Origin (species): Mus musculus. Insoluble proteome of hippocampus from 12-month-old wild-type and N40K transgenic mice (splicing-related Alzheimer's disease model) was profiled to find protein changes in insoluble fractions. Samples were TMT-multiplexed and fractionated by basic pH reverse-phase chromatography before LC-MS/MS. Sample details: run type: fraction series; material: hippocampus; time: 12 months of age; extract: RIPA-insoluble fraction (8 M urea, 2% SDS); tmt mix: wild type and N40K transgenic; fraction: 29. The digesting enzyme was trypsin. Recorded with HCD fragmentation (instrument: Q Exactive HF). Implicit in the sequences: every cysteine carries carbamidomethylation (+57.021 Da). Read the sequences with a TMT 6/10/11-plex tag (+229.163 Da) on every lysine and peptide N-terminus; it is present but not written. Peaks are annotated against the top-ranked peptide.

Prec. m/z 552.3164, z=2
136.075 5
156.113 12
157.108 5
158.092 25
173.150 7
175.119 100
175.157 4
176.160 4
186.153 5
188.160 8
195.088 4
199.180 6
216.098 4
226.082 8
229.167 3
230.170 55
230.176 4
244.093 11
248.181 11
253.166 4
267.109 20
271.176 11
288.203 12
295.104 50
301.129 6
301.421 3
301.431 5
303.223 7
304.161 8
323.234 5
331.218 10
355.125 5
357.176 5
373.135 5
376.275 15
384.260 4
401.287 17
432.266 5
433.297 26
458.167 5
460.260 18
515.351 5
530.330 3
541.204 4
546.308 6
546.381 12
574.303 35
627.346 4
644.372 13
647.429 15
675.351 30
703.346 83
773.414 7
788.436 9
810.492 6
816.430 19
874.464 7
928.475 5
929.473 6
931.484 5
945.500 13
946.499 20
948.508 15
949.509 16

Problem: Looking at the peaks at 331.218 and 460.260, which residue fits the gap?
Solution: They sit 129.042 apart, and that matches glutamate (E) (residue mass 129.043).

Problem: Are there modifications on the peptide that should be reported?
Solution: No modification to report.

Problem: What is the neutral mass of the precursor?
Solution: Take the m/z, subtract 1.00728, multiply what remains by 2, and you get 1102.618 Da.

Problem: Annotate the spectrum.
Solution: y_1 (175.119), y_2 (288.203), y_3 (401.287), y_4 (530.330), y_5 (644.372), y_6 (773.414), b_1 (331.218), b_2 (460.260), b_3 (574.303), b_4 (703.346), b_5 (816.430), y_1-H2O (157.108), y_1-NH3 (158.092), y_2-NH3 (271.176), y_3-NH3 (384.260), y_5-NH3 (627.346), a_1 (303.223), a_2 (432.266), a_3 (546.308), a_4 (675.351), a_5 (788.436), int EN-CO (216.098), int EN-H2O (226.082), int EN (244.093), int ENE-H2O (355.125), int NEL (357.176), int ENE (373.135), cleaved tag (230.170)

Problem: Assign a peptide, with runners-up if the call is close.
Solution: TENELLR
Probability: 0.99